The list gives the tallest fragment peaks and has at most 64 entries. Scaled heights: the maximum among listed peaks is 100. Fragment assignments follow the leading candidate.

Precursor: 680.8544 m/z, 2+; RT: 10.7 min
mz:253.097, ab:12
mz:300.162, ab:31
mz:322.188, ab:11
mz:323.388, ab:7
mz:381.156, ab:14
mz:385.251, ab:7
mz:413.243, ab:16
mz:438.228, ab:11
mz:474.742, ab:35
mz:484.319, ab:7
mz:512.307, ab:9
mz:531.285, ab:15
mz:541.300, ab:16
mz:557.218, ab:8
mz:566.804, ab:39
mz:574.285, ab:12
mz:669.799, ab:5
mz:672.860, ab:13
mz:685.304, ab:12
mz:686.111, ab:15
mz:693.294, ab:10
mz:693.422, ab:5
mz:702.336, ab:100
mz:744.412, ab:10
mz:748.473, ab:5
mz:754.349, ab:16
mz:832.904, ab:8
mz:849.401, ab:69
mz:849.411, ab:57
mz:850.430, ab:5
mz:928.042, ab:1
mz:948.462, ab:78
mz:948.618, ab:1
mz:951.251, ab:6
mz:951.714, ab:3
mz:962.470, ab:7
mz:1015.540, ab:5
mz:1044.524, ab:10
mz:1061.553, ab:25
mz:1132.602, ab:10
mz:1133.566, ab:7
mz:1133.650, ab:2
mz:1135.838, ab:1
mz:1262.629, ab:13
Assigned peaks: 322.19 (y2 +FR), 574.29 (y4 +HD), 702.34 (y5 +Q), 849.40 (y6 +F), 948.46 (y7 +V), 474.74 (y7++), 1061.55 (y8 +L), 531.29 (y8++), 1132.60 (y9 +A), 566.80 (y9++), 300.16 (b3 +VEA), 413.24 (b4 +L), 512.31 (b5 +V), 685.30 (y5-NH3), 1044.52 (y8-NH3), 484.32 (a5), 253.10 (int HD), 381.16 (int QHD)
Ranking:
1. VEALVFQHDFR [high]
Modifications: none
Formula: C63H93N17O17
Precursor mass error: +0.5 ppm
Intensity explained: 67%
Measured neutral mass: 1359.694 Da
Order not fixed by the main ion series: V1-E2, H8-D9, F10-R11

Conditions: Digestion of the proteins employed trypsin.